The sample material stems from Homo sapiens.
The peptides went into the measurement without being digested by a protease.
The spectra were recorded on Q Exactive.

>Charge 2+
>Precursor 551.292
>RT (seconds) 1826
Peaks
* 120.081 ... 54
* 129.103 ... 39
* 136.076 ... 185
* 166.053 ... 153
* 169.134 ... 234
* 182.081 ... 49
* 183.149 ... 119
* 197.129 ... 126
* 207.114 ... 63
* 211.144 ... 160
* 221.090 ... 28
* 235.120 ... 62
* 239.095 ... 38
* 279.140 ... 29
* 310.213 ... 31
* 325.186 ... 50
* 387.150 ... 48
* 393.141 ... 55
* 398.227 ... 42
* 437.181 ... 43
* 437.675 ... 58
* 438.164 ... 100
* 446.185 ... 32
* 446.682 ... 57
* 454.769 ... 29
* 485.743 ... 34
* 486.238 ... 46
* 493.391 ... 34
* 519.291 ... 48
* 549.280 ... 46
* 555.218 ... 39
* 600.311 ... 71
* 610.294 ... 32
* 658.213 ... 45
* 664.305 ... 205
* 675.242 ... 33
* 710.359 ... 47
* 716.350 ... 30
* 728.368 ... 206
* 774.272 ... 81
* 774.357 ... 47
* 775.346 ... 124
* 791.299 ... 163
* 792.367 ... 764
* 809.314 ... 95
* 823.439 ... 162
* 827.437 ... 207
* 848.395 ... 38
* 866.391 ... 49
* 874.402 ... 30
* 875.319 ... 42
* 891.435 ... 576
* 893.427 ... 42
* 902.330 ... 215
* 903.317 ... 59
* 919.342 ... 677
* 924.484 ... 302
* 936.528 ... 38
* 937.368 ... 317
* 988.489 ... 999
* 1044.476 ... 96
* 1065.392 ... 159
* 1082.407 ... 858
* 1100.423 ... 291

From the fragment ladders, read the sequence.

Precursor m/z 551.292 at 2+ works out to 1100.569 Da neutral mass.

Reading from the C-terminal end, the y series starts at water plus a proton (19.018):
y1 166.053: +147.035 = M(+15.99)
y2 279.140: +113.087 = L/I
y4 549.280: +270.140 = possibly N + R
y5 664.305: +115.025 = D
y6 792.367: +128.062 = Q
y7 891.435: +99.068 = V
y8 988.489: +97.054 = P
From the end of the y ladder to the whole peptide (MH+): 113.09 = L/I

b series, reading in from the N-terminus, initial value a proton (1.007):
b2 211.144: +210.137 = possibly L/I + P
b3 310.213: +99.069 = V
b ion 823.439: +513.226 = an unresolved gap
b ion 936.528: +113.089 = L/I
How far from the last b ion to MH+ minus water? 147.04 = M(+15.99)

That gives LPVQD[270.140]LM(ox); these steps do not settle the rest. I and L are not distinguished.

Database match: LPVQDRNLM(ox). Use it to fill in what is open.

RN accounts for the 270.140 gap (calc. 270.144).
Its calculated mass is 1100.565 Da, and the precursor gives 1100.569.

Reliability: 99%
Labelled peaks: 166.053 -> y1; 183.149 -> a2; 211.144 -> b2; 279.140 -> y2; 310.213 -> b3; 325.186 -> internal PVQ; 485.743 -> y8-18^2+; 486.238 -> y8-17^2+; 519.291 -> parent-64^2+; 549.280 -> y4; 600.311 -> y5-64; 664.305 -> y5; 710.359 -> internal PVQDRN; 728.368 -> y6-64; 774.357 -> y6-18; 775.346 -> y6-17; 792.367 -> y6; 823.439 -> b7; 827.437 -> y7-64; 874.402 -> y7-17; 891.435 -> y7; 924.484 -> y8-64; 936.528 -> b8; 988.489 -> y8